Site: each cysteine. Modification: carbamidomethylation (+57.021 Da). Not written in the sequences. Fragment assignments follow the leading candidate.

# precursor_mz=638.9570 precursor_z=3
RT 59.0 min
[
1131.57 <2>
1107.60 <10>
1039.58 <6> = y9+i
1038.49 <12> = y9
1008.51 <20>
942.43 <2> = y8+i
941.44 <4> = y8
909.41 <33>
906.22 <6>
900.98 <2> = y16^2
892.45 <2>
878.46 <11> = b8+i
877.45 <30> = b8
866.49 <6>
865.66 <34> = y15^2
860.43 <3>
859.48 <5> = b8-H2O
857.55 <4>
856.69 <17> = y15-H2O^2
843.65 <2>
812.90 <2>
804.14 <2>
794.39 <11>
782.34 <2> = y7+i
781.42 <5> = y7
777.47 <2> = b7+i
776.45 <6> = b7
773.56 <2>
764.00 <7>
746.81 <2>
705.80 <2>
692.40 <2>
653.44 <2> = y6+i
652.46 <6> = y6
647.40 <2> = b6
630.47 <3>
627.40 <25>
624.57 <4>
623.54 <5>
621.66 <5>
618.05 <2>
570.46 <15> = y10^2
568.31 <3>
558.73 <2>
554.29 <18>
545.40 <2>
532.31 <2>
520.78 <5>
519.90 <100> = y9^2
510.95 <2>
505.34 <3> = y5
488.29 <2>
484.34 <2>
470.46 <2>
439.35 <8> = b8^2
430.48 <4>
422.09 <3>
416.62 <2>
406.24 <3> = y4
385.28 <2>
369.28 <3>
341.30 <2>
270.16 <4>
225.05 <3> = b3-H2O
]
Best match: NAGKFEETPCEFVDGSK [99%]
Modified residues: only the fixed ones
Chemical formula: C82H123N21O30S
Calculated mass: 1913.8465 Da
Precursor mass error: +1.4 ppm
Matched intensity: 56%
Protein: Uncharacterized protein (CNH36_10560, A0AAP2JV11)
Protein positions: 13-29
Neutral mass: 1913.849 Da
Residues whose order the peaks leave open: G3-E6, D14-K17

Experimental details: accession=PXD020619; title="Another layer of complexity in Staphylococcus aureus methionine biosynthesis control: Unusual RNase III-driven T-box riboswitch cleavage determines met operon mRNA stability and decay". The biological material was derived from Staphylococcus aureus subsp. aureus str. Newman. Sample details: strain: Newman; material: cells; medium: chemically defined medium without methionine; treatment: methionine addition after methionine deprivation; dose: 10 mM methionine; time: 240 min after methionine addition; method: Orbitrap Elite, label-free. Proteolysis: trypsin. Fragmentation by CID. Low-resolution MS/MS; allow 0.5 m/z on fragment masses.